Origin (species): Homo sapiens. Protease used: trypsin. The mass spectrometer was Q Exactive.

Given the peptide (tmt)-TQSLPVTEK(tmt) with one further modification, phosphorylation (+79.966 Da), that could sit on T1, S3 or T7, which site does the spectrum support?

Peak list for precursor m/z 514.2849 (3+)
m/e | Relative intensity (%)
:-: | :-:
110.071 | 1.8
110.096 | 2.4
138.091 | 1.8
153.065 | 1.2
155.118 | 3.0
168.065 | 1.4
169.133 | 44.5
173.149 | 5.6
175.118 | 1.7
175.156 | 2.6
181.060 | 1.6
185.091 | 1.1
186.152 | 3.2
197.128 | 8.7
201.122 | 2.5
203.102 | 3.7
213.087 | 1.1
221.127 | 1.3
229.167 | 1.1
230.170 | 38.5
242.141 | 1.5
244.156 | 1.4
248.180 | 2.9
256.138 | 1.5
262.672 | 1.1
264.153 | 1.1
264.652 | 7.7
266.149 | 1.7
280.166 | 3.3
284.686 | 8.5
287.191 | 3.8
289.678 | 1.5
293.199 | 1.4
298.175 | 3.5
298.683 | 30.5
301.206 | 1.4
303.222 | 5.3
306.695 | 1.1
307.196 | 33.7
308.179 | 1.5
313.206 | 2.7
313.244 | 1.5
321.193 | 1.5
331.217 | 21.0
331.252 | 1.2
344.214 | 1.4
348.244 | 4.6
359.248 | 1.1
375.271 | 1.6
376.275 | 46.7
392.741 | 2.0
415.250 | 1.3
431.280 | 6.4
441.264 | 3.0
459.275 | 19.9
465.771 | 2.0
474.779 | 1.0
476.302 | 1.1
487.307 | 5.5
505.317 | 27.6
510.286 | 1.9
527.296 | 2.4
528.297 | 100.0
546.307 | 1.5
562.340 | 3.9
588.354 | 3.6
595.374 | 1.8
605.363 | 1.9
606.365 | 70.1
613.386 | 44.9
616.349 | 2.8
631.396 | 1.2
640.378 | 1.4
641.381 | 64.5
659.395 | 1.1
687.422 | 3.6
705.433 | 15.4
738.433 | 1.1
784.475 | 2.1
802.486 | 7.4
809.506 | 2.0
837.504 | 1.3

The modification is located at S3, i.e. (tmt)-TQS(ph)LPVTEK(tmt). b1 at 331.217 and b2 at 459.275 will fit S3 but will not fit T1. Fits S3, not T7: y3 at 606.365, y4 at 705.433 and y5 at 802.486.

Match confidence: 0.99
Identified fragments: y1 376.275 | y2 505.317 | y3 606.365 | y4 705.433 | y5 802.486 | b1 331.217 | b2 459.275 | y1-17 359.248 | y2-18 487.307 | y2-18(2+) 244.156 | y3-18 588.354 | y4-18 687.422 | y4-18(2+) 344.214 | y5-18 784.475 | y5-18(2+) 392.741 | b2-18 441.264 | b3-98 528.297 | b4-98 641.381 | b5-98 738.433 | b6-98 837.504 | a1 303.222 | a2 431.280 | internal-PV-28 169.133 | internal-PV 197.128 | internal-VT 201.122 | internal-PVT-18 280.166 | internal-PVT 298.175 | whole tag 230.170